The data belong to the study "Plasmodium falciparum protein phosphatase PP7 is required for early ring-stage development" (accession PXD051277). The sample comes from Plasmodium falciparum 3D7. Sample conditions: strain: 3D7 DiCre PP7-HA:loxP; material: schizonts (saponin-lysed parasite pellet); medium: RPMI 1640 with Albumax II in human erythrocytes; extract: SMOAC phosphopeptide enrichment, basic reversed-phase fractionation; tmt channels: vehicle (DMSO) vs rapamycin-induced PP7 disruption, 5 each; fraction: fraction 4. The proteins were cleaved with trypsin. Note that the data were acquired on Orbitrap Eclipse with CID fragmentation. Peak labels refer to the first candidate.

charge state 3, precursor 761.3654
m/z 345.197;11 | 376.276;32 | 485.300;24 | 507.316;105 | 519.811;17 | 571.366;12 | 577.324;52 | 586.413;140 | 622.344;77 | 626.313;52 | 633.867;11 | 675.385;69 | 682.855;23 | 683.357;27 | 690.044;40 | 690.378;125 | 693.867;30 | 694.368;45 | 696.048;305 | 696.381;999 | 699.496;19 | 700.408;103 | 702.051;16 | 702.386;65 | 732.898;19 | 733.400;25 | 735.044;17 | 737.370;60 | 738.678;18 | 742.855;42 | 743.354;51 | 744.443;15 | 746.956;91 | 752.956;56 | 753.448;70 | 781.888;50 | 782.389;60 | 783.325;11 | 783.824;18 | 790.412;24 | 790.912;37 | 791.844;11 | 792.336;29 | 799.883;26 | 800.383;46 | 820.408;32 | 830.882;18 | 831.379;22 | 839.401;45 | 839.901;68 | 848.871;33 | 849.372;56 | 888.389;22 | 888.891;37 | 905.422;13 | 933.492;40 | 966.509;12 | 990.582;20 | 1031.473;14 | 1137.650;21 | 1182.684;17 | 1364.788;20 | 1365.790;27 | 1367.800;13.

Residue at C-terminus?
It is lysine (K).

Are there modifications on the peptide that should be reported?
Yes, the peptide bears a TMT 6/10/11-plex tag on the N-terminus, phosphorylation on S7, phosphorylation on T10 and a TMT 6/10/11-plex tag on K14.

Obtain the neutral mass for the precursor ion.
2281.074 Da. Working: subtract the proton mass 1.00728 from the m/z, then multiply by 3.

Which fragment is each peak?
{"376.28": "y1 +K[TMT6plex]", "507.32": "y2 +M", "622.34": "y3 +D", "737.37": "y4 +D", "1031.47": "y6 +LT[Phospho]", "791.84": "y10++", "345.20": "b1 +[TMT6plex]-D", "571.37": "b3 +II", "700.41": "b4 +E", "485.30": "b6++ +IR", "626.31": "b8++ +S[Phospho]D", "682.86": "b9++ +L", "830.88": "b11++ +T[Phospho]D", "888.39": "b12++ +D", "820.41": "y5-H3PO4", "933.49": "y6-H3PO4", "742.86": "y10-H3PO4++", "783.33": "y10-NH3++", "519.81": "b7-H3PO4++", "577.32": "b8-H3PO4++", "633.87": "b9-H3PO4++", "781.89": "b11-H3PO4++", "839.40": "b12-H3PO4++", "683.36": "b9++ iso1", "743.35": "y10-H3PO4++ iso1", "782.39": "b11-H3PO4++ iso1", "783.82": "y10-NH3++ iso1", "831.38": "b11++ iso1", "839.90": "b12-H3PO4++ iso1", "888.89": "b12++ iso1"}

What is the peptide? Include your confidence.
[TMT6plex]-DIIEIRS[Phospho]DLT[Phospho]DDMK[TMT6plex] (very high)